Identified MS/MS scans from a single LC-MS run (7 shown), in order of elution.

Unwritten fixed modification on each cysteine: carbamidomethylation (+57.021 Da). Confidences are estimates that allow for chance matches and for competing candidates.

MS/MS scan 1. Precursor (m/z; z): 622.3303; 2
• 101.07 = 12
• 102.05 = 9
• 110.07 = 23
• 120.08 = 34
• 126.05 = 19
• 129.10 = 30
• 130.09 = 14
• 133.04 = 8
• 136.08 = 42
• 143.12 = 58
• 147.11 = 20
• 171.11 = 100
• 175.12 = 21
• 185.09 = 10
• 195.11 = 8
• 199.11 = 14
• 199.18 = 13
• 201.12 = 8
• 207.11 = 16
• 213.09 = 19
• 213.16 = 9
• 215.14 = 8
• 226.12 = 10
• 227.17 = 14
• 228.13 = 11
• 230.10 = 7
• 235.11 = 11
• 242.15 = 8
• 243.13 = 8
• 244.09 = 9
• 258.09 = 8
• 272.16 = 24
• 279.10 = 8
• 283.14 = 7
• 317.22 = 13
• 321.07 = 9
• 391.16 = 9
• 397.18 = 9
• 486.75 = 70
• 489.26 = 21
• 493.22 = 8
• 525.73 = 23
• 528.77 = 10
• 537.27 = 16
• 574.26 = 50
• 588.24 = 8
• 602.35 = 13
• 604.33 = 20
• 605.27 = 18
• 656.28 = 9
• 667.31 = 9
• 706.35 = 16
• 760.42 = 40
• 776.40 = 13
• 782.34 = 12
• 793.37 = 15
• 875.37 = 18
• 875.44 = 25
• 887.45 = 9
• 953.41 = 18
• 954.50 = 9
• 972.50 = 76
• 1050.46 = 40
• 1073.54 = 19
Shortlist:
1. AVTPDGTLGDGLK (confidence 0.99)
Theoretical neutral mass: 1242.6456 Da
Matched intensity: 48%
Bond coverage: 8 of 12
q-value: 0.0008
Protein match: Basic proline-rich protein-like (LOC116304569, A0A6P8IVP7)
Order not shown by the fragments: A1-V2, G6-T7, G9-D10, G11-L12
Fragment matches:
• 101.07 = 12 "unassigned"
• 102.05 = 9 "unassigned"
• 110.07 = 23 "unassigned"
• 120.08 = 34 "unassigned"
• 126.05 = 19 "unassigned"
• 129.10 = 30 "y1-H2O"
• 130.09 = 14 "y1-NH3"
• 133.04 = 8 "unassigned"
• 136.08 = 42 "unassigned"
• 143.12 = 58 "a2"
• 147.11 = 20 "y1"
• 171.11 = 100 "b2"
• 175.12 = 21 "unassigned"
• 185.09 = 10 "int PD-CO"
• 195.11 = 8 "unassigned"
• 199.11 = 14 "int TP"
• 199.18 = 13 "unassigned"
• 201.12 = 8 "int VT"
• 207.11 = 16 "unassigned"
• 213.09 = 19 "int PD"
• 213.16 = 9 "unassigned"
• 215.14 = 8 "int TL"
• 226.12 = 10 "unassigned"
• 227.17 = 14 "unassigned"
• 228.13 = 11 "unassigned"
• 230.10 = 7 "unassigned"
• 235.11 = 11 "unassigned"
• 242.15 = 8 "unassigned"
• 243.13 = 8 "unassigned"
• 244.09 = 9 "unassigned"
• 258.09 = 8 "unassigned"
• 272.16 = 24 "b3"
• 279.10 = 8 "unassigned"
• 283.14 = 7 "unassigned"
• 317.22 = 13 "y3"
• 321.07 = 9 "unassigned"
• 391.16 = 9 "unassigned"
• 397.18 = 9 "unassigned"
• 486.75 = 70 "y10++"
• 489.26 = 21 "y5"
• 493.22 = 8 "unassigned"
• 525.73 = 23 "unassigned"
• 528.77 = 10 "unassigned"
• 537.27 = 16 "y11++"
• 574.26 = 50 "unassigned"
• 588.24 = 8 "unassigned"
• 602.35 = 13 "y6"
• 604.33 = 20 "unassigned"
• 605.27 = 18 "unassigned"
• 656.28 = 9 "unassigned"
• 667.31 = 9 "unassigned"
• 706.35 = 16 "unassigned"
• 760.42 = 40 "y8"
• 776.40 = 13 "unassigned"
• 782.34 = 12 "unassigned"
• 793.37 = 15 "unassigned"
• 875.37 = 18 "unassigned"
• 875.44 = 25 "y9"
• 887.45 = 9 "unassigned"
• 953.41 = 18 "unassigned"
• 954.50 = 9 "unassigned"
• 972.50 = 76 "y10"
• 1050.46 = 40 "unassigned"
• 1073.54 = 19 "y11"

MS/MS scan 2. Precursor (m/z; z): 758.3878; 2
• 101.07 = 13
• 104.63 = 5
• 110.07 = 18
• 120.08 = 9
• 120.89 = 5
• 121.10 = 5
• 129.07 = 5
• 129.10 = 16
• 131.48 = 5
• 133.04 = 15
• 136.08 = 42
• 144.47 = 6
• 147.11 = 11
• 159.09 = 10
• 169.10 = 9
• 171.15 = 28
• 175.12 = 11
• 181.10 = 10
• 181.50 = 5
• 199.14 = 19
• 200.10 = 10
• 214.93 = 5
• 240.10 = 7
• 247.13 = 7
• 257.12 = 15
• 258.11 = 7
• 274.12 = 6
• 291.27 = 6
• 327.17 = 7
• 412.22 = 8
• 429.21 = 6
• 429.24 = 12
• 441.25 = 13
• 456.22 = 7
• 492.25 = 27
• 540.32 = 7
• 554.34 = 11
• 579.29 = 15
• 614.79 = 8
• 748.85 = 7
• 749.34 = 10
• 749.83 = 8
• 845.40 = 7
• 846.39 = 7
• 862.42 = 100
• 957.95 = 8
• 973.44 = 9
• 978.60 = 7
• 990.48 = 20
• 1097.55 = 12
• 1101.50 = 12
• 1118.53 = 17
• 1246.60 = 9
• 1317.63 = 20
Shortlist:
1. VVAQQQPWSPYGR (confidence 0.99)
Theoretical neutral mass: 1514.7630 Da
Matched intensity: 58%
Bond coverage: 8 of 12
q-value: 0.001
Protein match: Uncharacterized protein LOC116293536 (LOC116293536, A0A6P8HW66)
Order not shown by the fragments: P7-W8, P10-G12
Fragment matches:
• 101.07 = 13 "immonium Q"
• 104.63 = 5 "unassigned"
• 110.07 = 18 "unassigned"
• 120.08 = 9 "unassigned"
• 120.89 = 5 "unassigned"
• 121.10 = 5 "unassigned"
• 129.07 = 5 "unassigned"
• 129.10 = 16 "unassigned"
• 131.48 = 5 "unassigned"
• 133.04 = 15 "unassigned"
• 136.08 = 42 "immonium Y"
• 144.47 = 6 "unassigned"
• 147.11 = 11 "unassigned"
• 159.09 = 10 "immonium W"
• 169.10 = 9 "unassigned"
• 171.15 = 28 "a2"
• 175.12 = 11 "y1"
• 181.10 = 10 "unassigned"
• 181.50 = 5 "unassigned"
• 199.14 = 19 "b2"
• 200.10 = 10 "int AQ"
• 214.93 = 5 "unassigned"
• 240.10 = 7 "unassigned"
• 247.13 = 7 "unassigned"
• 257.12 = 15 "int QQ"
• 258.11 = 7 "unassigned"
• 274.12 = 6 "int WS"
• 291.27 = 6 "unassigned"
• 327.17 = 7 "unassigned"
• 412.22 = 8 "unassigned"
• 429.21 = 6 "unassigned"
• 429.24 = 12 "unassigned"
• 441.25 = 13 "unassigned"
• 456.22 = 7 "int AQQQ"
• 492.25 = 27 "y4"
• 540.32 = 7 "unassigned"
• 554.34 = 11 "unassigned"
• 579.29 = 15 "y5"
• 614.79 = 8 "y10-H2O++"
• 748.85 = 7 "unassigned"
• 749.34 = 10 "unassigned"
• 749.83 = 8 "unassigned"
• 845.40 = 7 "unassigned"
• 846.39 = 7 "unassigned"
• 862.42 = 100 "y7"
• 957.95 = 8 "unassigned"
• 973.44 = 9 "y8-NH3"
• 978.60 = 7 "unassigned"
• 990.48 = 20 "y8"
• 1097.55 = 12 "unassigned"
• 1101.50 = 12 "y9-NH3"
• 1118.53 = 17 "y9"
• 1246.60 = 9 "y10"
• 1317.63 = 20 "y11"

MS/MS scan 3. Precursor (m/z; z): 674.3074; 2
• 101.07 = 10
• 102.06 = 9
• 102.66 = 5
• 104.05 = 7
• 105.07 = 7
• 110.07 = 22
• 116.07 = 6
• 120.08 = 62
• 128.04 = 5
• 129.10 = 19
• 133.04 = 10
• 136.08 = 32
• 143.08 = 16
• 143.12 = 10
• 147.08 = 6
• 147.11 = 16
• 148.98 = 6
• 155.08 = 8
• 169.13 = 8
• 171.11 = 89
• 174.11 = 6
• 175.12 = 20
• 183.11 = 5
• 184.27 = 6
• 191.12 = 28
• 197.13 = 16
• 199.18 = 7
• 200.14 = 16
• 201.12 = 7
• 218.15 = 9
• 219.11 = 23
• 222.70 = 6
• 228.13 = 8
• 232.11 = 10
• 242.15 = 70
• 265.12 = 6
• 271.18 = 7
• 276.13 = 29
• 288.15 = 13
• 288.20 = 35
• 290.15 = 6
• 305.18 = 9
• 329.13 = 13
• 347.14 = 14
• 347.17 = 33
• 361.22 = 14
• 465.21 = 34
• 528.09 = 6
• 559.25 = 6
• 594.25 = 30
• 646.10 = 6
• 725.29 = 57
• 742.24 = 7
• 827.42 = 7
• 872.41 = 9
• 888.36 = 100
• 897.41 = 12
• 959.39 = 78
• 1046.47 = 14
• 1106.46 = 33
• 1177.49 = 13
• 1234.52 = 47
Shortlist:
1. IGAFAYMECSAK (confidence 0.99)
Theoretical neutral mass: 1346.5999 Da
Matched intensity: 72%
Bond coverage: 11 of 11
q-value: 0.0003
Protein match: Ras-like GTP-binding protein RHO (LOC116305465, A0A6P8IVC8)
Order not shown by the fragments: none
Fragment matches:
• 101.07 = 10 "unassigned"
• 102.06 = 9 "immonium E"
• 102.66 = 5 "unassigned"
• 104.05 = 7 "immonium M"
• 105.07 = 7 "unassigned"
• 110.07 = 22 "unassigned"
• 116.07 = 6 "unassigned"
• 120.08 = 62 "immonium F"
• 128.04 = 5 "unassigned"
• 129.10 = 19 "y1-H2O"
• 133.04 = 10 "immonium C(cam)"
• 136.08 = 32 "immonium Y"
• 143.08 = 16 "unassigned"
• 143.12 = 10 "a2"
• 147.08 = 6 "unassigned"
• 147.11 = 16 "y1"
• 148.98 = 6 "unassigned"
• 155.08 = 8 "unassigned"
• 169.13 = 8 "unassigned"
• 171.11 = 89 "b2"
• 174.11 = 6 "unassigned"
• 175.12 = 20 "unassigned"
• 183.11 = 5 "unassigned"
• 184.27 = 6 "unassigned"
• 191.12 = 28 "int AF-CO"
• 197.13 = 16 "unassigned"
• 199.18 = 7 "unassigned"
• 200.14 = 16 "y2-H2O"
• 201.12 = 7 "y2-NH3"
• 218.15 = 9 "y2"
• 219.11 = 23 "int AF"
• 222.70 = 6 "unassigned"
• 228.13 = 8 "unassigned"
• 232.11 = 10 "unassigned"
• 242.15 = 70 "b3"
• 265.12 = 6 "unassigned"
• 271.18 = 7 "unassigned"
• 276.13 = 29 "int GAF"
• 288.15 = 13 "y3-NH3"
• 288.20 = 35 "unassigned"
• 290.15 = 6 "int AFA"
• 305.18 = 9 "y3"
• 329.13 = 13 "unassigned"
• 347.14 = 14 "unassigned"
• 347.17 = 33 "int GAFA"
• 361.22 = 14 "unassigned"
• 465.21 = 34 "y4"
• 528.09 = 6 "unassigned"
• 559.25 = 6 "unassigned"
• 594.25 = 30 "y5"
• 646.10 = 6 "unassigned"
• 725.29 = 57 "y6"
• 742.24 = 7 "unassigned"
• 827.42 = 7 "unassigned"
• 872.41 = 9 "unassigned"
• 888.36 = 100 "y7"
• 897.41 = 12 "unassigned"
• 959.39 = 78 "y8"
• 1046.47 = 14 "unassigned"
• 1106.46 = 33 "y9"
• 1177.49 = 13 "y10"
• 1234.52 = 47 "y11"

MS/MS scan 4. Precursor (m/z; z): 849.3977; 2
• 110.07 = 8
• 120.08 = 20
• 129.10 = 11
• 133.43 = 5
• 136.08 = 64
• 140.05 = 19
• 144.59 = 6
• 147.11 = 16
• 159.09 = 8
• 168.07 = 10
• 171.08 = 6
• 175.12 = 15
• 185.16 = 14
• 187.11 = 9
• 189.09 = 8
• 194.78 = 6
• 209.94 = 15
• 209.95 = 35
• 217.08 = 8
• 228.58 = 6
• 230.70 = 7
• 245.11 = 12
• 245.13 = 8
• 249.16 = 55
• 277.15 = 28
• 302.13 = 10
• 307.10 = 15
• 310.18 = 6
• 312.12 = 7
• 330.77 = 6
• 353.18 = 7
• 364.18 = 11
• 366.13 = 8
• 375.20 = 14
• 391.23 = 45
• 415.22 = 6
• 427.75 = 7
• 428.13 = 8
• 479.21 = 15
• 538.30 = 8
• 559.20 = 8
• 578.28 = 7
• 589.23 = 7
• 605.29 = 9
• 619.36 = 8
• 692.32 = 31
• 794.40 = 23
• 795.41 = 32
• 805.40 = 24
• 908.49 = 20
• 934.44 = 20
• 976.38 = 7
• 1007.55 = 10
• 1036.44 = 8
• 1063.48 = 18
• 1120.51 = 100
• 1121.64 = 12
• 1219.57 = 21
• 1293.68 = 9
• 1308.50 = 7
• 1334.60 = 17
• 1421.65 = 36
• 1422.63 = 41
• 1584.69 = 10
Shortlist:
1. LYSDVGEELSTEAER (confidence 0.99)
Theoretical neutral mass: 1696.7792 Da
Matched intensity: 50%
Bond coverage: 12 of 14
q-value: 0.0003
Protein match: Hypoxia up-regulated protein 1 (LOC116287920, A0A6P8H4W9)
Order not shown by the fragments: T11-E12, A13-E14
Fragment matches:
• 110.07 = 8 "unassigned"
• 120.08 = 20 "unassigned"
• 129.10 = 11 "unassigned"
• 133.43 = 5 "unassigned"
• 136.08 = 64 "immonium Y"
• 140.05 = 19 "unassigned"
• 144.59 = 6 "unassigned"
• 147.11 = 16 "unassigned"
• 159.09 = 8 "unassigned"
• 168.07 = 10 "unassigned"
• 171.08 = 6 "int ST-H2O"
• 175.12 = 15 "y1"
• 185.16 = 14 "unassigned"
• 187.11 = 9 "unassigned"
• 189.09 = 8 "int ST"
• 194.78 = 6 "unassigned"
• 209.94 = 15 "unassigned"
• 209.95 = 35 "unassigned"
• 217.08 = 8 "unassigned"
• 228.58 = 6 "unassigned"
• 230.70 = 7 "unassigned"
• 245.11 = 12 "unassigned"
• 245.13 = 8 "unassigned"
• 249.16 = 55 "a2"
• 277.15 = 28 "b2"
• 302.13 = 10 "int SDV"
• 307.10 = 15 "unassigned"
• 310.18 = 6 "unassigned"
• 312.12 = 7 "unassigned"
• 330.77 = 6 "unassigned"
• 353.18 = 7 "unassigned"
• 364.18 = 11 "b3"
• 366.13 = 8 "int YSD"
• 375.20 = 14 "y3"
• 391.23 = 45 "unassigned"
• 415.22 = 6 "unassigned"
• 427.75 = 7 "unassigned"
• 428.13 = 8 "unassigned"
• 479.21 = 15 "b4"
• 538.30 = 8 "unassigned"
• 559.20 = 8 "unassigned"
• 578.28 = 7 "b5"
• 589.23 = 7 "unassigned"
• 605.29 = 9 "y5"
• 619.36 = 8 "unassigned"
• 692.32 = 31 "y6"
• 794.40 = 23 "unassigned"
• 795.41 = 32 "unassigned"
• 805.40 = 24 "y7"
• 908.49 = 20 "unassigned"
• 934.44 = 20 "y8"
• 976.38 = 7 "unassigned"
• 1007.55 = 10 "unassigned"
• 1036.44 = 8 "unassigned"
• 1063.48 = 18 "y9"
• 1120.51 = 100 "y10"
• 1121.64 = 12 "unassigned"
• 1219.57 = 21 "y11"
• 1293.68 = 9 "unassigned"
• 1308.50 = 7 "unassigned"
• 1334.60 = 17 "y12"
• 1421.65 = 36 "y13"
• 1422.63 = 41 "unassigned"
• 1584.69 = 10 "y14"

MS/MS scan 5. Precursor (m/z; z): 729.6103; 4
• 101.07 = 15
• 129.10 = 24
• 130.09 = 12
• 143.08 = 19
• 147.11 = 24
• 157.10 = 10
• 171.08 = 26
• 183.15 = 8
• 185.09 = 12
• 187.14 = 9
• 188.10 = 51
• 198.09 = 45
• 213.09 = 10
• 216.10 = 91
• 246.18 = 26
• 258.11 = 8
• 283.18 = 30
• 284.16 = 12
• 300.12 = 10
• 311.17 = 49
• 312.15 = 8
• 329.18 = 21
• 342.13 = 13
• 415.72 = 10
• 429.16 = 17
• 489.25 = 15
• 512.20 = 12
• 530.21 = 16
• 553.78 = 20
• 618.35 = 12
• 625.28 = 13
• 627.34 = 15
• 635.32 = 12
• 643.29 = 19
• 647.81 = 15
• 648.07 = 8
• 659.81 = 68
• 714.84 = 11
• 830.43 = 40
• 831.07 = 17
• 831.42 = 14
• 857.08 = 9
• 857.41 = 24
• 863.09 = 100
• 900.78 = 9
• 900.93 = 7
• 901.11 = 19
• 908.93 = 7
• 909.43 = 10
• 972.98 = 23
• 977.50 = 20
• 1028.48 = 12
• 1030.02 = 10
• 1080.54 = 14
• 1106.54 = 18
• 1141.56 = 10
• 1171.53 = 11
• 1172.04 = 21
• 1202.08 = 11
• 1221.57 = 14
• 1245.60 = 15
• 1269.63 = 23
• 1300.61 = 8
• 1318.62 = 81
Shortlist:
1. NTLPSDETIKQELQPDEFPDRSEVK (confidence 0.99)
Theoretical neutral mass: 2914.4196 Da
Matched intensity: 74%
Bond coverage: 14 of 24
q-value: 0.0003
Protein match: Microtubule-associated protein futsch-like (LOC116298974, A0A6P8ICI1)
Order not shown by the fragments: N1-T2, D6-I9, Q11-Q14, P19-D20, R21-E23
Fragment matches:
• 101.07 = 15 "immonium Q"
• 129.10 = 24 "y1-H2O"
• 130.09 = 12 "y1-NH3"
• 143.08 = 19 "unassigned"
• 147.11 = 24 "y1"
• 157.10 = 10 "int PS-CO"
• 171.08 = 26 "unassigned"
• 183.15 = 8 "unassigned"
• 185.09 = 12 "int PS"
• 187.14 = 9 "unassigned"
• 188.10 = 51 "a2"
• 198.09 = 45 "b2-H2O"
• 213.09 = 10 "int PD"
• 216.10 = 91 "b2"
• 246.18 = 26 "y2"
• 258.11 = 8 "int QE"
• 283.18 = 30 "unassigned"
• 284.16 = 12 "unassigned"
• 300.12 = 10 "int PSD"
• 311.17 = 49 "b3-H2O"
• 312.15 = 8 "b3-NH3"
• 329.18 = 21 "b3"
• 342.13 = 13 "int PDE"
• 415.72 = 10 "y7++"
• 429.16 = 17 "int PSDE"
• 489.25 = 15 "y8++"
• 512.20 = 12 "unassigned"
• 530.21 = 16 "int PSDET"
• 553.78 = 20 "y9++"
• 618.35 = 12 "y5"
• 625.28 = 13 "unassigned"
• 627.34 = 15 "unassigned"
• 635.32 = 12 "unassigned"
• 643.29 = 19 "int PSDETI"
• 647.81 = 15 "unassigned"
• 648.07 = 8 "unassigned"
• 659.81 = 68 "y11++"
• 714.84 = 11 "y12-H2O++"
• 830.43 = 40 "y7"
• 831.07 = 17 "unassigned"
• 831.42 = 14 "unassigned"
• 857.08 = 9 "unassigned"
• 857.41 = 24 "unassigned"
• 863.09 = 100 "y22+++"
• 900.78 = 9 "y23+++"
• 900.93 = 7 "unassigned"
• 901.11 = 19 "y23+++ isotope"
• 908.93 = 7 "y15++"
• 909.43 = 10 "y15++ isotope"
• 972.98 = 23 "y16++"
• 977.50 = 20 "y8"
• 1028.48 = 12 "unassigned"
• 1030.02 = 10 "unassigned"
• 1080.54 = 14 "unassigned"
• 1106.54 = 18 "y9"
• 1141.56 = 10 "unassigned"
• 1171.53 = 11 "unassigned"
• 1172.04 = 21 "unassigned"
• 1202.08 = 11 "y20++"
• 1221.57 = 14 "y10"
• 1245.60 = 15 "y21++"
• 1269.63 = 23 "unassigned"
• 1300.61 = 8 "y11-H2O"
• 1318.62 = 81 "y11"

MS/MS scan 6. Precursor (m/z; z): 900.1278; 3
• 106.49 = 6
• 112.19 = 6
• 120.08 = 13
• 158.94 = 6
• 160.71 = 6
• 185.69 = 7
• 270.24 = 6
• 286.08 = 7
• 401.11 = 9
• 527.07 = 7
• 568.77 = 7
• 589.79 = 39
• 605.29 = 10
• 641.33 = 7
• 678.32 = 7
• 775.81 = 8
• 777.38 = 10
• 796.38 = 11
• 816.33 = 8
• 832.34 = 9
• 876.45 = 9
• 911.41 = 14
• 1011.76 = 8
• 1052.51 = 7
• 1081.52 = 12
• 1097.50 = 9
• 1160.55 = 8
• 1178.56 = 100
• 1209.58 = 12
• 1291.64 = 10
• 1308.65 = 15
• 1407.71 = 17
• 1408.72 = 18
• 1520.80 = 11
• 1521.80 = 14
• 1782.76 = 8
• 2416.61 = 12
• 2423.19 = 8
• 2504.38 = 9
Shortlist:
1. LGDVFPVGHTADVVIPGLDNYGDLSK (confidence 0.90)
Theoretical neutral mass: 2697.3650 Da
Matched intensity: 62%
Bond coverage: 7 of 25
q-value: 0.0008
Protein match: Filamin-A-like (LOC116305872, A0A6P8IWE9)
Order not shown by the fragments: L1-D12, G17-L18, N20-K26
Fragment matches:
• 106.49 = 6 "unassigned"
• 112.19 = 6 "unassigned"
• 120.08 = 13 "immonium F"
• 158.94 = 6 "unassigned"
• 160.71 = 6 "unassigned"
• 185.69 = 7 "unassigned"
• 270.24 = 6 "unassigned"
• 286.08 = 7 "unassigned"
• 401.11 = 9 "unassigned"
• 527.07 = 7 "unassigned"
• 568.77 = 7 "unassigned"
• 589.79 = 39 "y11++"
• 605.29 = 10 "b12++"
• 641.33 = 7 "unassigned"
• 678.32 = 7 "unassigned"
• 775.81 = 8 "unassigned"
• 777.38 = 10 "unassigned"
• 796.38 = 11 "y7"
• 816.33 = 8 "unassigned"
• 832.34 = 9 "unassigned"
• 876.45 = 9 "unassigned"
• 911.41 = 14 "y8"
• 1011.76 = 8 "unassigned"
• 1052.51 = 7 "unassigned"
• 1081.52 = 12 "y10"
• 1097.50 = 9 "unassigned"
• 1160.55 = 8 "y11-H2O"
• 1178.56 = 100 "y11"
• 1209.58 = 12 "b12"
• 1291.64 = 10 "y12"
• 1308.65 = 15 "b13"
• 1407.71 = 17 "b14"
• 1408.72 = 18 "b14 isotope"
• 1520.80 = 11 "b15"
• 1521.80 = 14 "b15 isotope"
• 1782.76 = 8 "unassigned"
• 2416.61 = 12 "unassigned"
• 2423.19 = 8 "unassigned"
• 2504.38 = 9 "unassigned"

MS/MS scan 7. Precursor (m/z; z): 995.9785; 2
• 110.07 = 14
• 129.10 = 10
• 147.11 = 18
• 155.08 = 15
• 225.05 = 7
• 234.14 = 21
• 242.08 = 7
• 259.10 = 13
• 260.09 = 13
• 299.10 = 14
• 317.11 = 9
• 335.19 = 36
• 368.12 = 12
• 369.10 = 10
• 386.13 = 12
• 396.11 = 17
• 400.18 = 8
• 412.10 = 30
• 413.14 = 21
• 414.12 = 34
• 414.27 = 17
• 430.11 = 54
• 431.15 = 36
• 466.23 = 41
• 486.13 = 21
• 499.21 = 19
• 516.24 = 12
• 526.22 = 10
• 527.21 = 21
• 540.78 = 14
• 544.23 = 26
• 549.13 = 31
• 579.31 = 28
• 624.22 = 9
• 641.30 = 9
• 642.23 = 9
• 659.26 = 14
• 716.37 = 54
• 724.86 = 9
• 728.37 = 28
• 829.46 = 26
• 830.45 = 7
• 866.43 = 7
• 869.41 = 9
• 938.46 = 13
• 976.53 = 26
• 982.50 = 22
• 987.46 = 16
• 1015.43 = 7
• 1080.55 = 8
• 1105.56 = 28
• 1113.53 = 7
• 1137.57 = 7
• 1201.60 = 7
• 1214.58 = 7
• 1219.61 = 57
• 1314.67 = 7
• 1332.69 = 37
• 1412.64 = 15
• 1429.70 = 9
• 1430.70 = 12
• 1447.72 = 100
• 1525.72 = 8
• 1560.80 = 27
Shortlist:
1. DGSGNIDLNEFLHLMTSK (confidence 0.99)
Theoretical neutral mass: 1989.9466 Da
Matched intensity: 70%
Bond coverage: 16 of 17
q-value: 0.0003
Protein match: Calmodulin-like isoform X1 (LOC116309065, A0A6P8J5S5)
Order not shown by the fragments: G2-S3
Fragment matches:
• 110.07 = 14 "immonium H"
• 129.10 = 10 "y1-H2O"
• 147.11 = 18 "y1"
• 155.08 = 15 "unassigned"
• 225.05 = 7 "unassigned"
• 234.14 = 21 "y2"
• 242.08 = 7 "b3-H2O"
• 259.10 = 13 "int SGN"
• 260.09 = 13 "b3"
• 299.10 = 14 "b4-H2O"
• 317.11 = 9 "b4"
• 335.19 = 36 "y3"
• 368.12 = 12 "unassigned"
• 369.10 = 10 "unassigned"
• 386.13 = 12 "unassigned"
• 396.11 = 17 "unassigned"
• 400.18 = 8 "int GNID"
• 412.10 = 30 "unassigned"
• 413.14 = 21 "b5-H2O"
• 414.12 = 34 "b5-NH3"
• 414.27 = 17 "unassigned"
• 430.11 = 54 "unassigned"
• 431.15 = 36 "b5"
• 466.23 = 41 "y4"
• 486.13 = 21 "unassigned"
• 499.21 = 19 "unassigned"
• 516.24 = 12 "a6"
• 526.22 = 10 "b6-H2O"
• 527.21 = 21 "b6-NH3"
• 540.78 = 14 "unassigned"
• 544.23 = 26 "b6"
• 549.13 = 31 "unassigned"
• 579.31 = 28 "y5"
• 624.22 = 9 "unassigned"
• 641.30 = 9 "unassigned"
• 642.23 = 9 "b7-NH3"
• 659.26 = 14 "b7"
• 716.37 = 54 "y6"
• 724.86 = 9 "unassigned"
• 728.37 = 28 "unassigned"
• 829.46 = 26 "y7"
• 830.45 = 7 "unassigned"
• 866.43 = 7 "y15++"
• 869.41 = 9 "unassigned"
• 938.46 = 13 "y17++"
• 976.53 = 26 "y8"
• 982.50 = 22 "unassigned"
• 987.46 = 16 "p-NH3++"
• 1015.43 = 7 "b10"
• 1080.55 = 8 "unassigned"
• 1105.56 = 28 "y9"
• 1113.53 = 7 "unassigned"
• 1137.57 = 7 "unassigned"
• 1201.60 = 7 "y10-H2O"
• 1214.58 = 7 "unassigned"
• 1219.61 = 57 "y10"
• 1314.67 = 7 "y11-H2O"
• 1332.69 = 37 "y11"
• 1412.64 = 15 "b13"
• 1429.70 = 9 "y12-H2O"
• 1430.70 = 12 "y12-NH3"
• 1447.72 = 100 "y12"
• 1525.72 = 8 "b14"
• 1560.80 = 27 "y13"

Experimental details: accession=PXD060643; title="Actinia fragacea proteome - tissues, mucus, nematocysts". This sample is of Actinia fragacea origin. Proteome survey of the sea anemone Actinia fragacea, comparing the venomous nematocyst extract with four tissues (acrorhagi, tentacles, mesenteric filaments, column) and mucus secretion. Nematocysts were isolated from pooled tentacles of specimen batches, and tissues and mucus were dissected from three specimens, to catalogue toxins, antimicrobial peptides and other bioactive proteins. Sample conditions: extract: SDT buffer protein extract, trypsin digest. The proteins were cleaved with trypsin. Run on Q Exactive HF.